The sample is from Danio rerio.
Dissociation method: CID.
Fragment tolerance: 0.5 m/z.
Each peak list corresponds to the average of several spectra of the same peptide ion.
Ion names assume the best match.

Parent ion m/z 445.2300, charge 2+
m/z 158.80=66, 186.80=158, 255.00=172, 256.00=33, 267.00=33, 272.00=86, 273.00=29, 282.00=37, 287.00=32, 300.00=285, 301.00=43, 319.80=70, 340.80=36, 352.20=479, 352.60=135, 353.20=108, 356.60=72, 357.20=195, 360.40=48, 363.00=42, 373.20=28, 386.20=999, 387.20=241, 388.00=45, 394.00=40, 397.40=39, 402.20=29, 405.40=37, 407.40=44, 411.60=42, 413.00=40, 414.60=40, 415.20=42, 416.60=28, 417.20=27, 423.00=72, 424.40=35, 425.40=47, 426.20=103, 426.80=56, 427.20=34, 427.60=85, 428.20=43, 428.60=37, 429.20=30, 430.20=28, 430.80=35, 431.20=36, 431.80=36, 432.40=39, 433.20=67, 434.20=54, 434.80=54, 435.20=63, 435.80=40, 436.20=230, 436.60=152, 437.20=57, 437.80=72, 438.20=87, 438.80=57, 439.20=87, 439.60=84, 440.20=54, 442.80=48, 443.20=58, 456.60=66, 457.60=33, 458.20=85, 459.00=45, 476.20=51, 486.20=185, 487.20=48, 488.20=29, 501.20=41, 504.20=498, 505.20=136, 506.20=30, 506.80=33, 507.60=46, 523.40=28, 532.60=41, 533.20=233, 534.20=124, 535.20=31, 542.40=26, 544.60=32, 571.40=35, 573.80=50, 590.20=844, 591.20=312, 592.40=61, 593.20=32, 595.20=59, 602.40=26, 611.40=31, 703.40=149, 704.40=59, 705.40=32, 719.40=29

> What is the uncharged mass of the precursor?
Result 888.445 Da; calc: (m/z − 1.00728) × 2.

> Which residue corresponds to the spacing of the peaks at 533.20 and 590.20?
For a gap of 57.00, the match is glycine (G), with residue mass 57.02.

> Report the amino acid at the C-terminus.
R, that is, arginine.

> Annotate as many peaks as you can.
386.20 y3, 533.20 y4, 590.20 y5, 703.40 y6, 352.20 y6(2+), 186.80 b2, 300.00 b3, 357.20 b4, 504.20 b5, 486.20 b5-H2O, 272.00 a3 or y2-NH3, 436.20 parent-H2O(2+), 387.20 y3 iso1, 487.20 b5-H2O iso1, 505.20 b5 iso1, 591.20 y5 iso1, 704.40 y6 iso1

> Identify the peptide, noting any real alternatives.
{"DALGFPNR": "near certain, 98%"}

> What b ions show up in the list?
b2, b3, b4 and b5.

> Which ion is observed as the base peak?
At m/z 386.20: y3, corresponding to the last 3 residues (PNR), charge 1+.

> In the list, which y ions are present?
y3, y4, y5 and y6.